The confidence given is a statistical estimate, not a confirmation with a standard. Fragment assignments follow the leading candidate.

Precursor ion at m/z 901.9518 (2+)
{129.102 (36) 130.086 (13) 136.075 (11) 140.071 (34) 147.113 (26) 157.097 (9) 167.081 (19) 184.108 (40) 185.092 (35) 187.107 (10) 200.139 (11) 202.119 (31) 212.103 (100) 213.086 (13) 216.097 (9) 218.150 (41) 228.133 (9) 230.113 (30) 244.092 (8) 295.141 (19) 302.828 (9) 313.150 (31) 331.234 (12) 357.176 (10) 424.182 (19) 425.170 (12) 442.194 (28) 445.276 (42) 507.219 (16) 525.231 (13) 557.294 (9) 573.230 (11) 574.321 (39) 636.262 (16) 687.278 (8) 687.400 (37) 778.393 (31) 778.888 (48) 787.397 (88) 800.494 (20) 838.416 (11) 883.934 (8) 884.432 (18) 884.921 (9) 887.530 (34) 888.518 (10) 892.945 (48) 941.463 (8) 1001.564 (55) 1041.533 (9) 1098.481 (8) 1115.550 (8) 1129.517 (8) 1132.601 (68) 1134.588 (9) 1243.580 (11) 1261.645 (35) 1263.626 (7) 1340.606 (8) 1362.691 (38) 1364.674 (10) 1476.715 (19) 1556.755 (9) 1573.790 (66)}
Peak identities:
212.103 → b2-H2O
787.397 → y14++
1132.601 → y10
1573.790 → y14
1001.564 → y9
892.945 → prec-H2O++
778.888 → y14-NH3++
445.276 → y4
218.150 → y2
574.321 → y5
1362.691 → y12
687.400 → y6
129.102 → y1-H2O
1261.645 → y11
313.150 → int. TPN
778.393 → y14-H2O++
202.119 → a2
230.113 → b2
442.194 → int. PNTE
147.113 → y1
800.494 → y7
295.141 → int. TPN-H2O
424.182 → b4-NH3
525.231 → b5-NH3
130.086 → y1-NH3
213.086 → b2-NH3
331.234 → y3
200.139 → y2-H2O
573.230 → int. PNTEM
357.176 → int. LEN
1556.755 → y14-NH3
228.133 → int. NI
557.294 → y5-NH3
216.097 → int. NT
1340.606 → b12-H2O
1098.481 → b10-H2O
244.092 → int. EN
687.278 → int. PNTEMN
Proposed peptide: QTPNTEMNSLLENIAK
Posterior probability: 99%
Mods: none
Molecular formula: C75H127N21O28S
Calculated mass: 1801.8880 Da
Explained intensity: 74%
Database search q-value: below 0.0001
Source protein: Mediator of RNA polymerase II transcription subunit 12 (Med12, A2AGH6)
Protein positions: 1370-1385
Observed mass: 1801.889 Da
Order taken from the database: Q1-T2, P3-N4, N8-S9

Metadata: Sample origin: Mus musculus. Conditions of this sample: strain: NRAS-mutated mouse melanoma cells; material: cultured melanoma cells; medium: HAM F-12 with 10% fetal bovine serum; extract: anti-ARAF immunoprecipitation, on-bead tryptic digest. The proteins were cleaved with trypsin. Fragmentation was carried out by HCD, with Q Exactive HF-X as the instrument.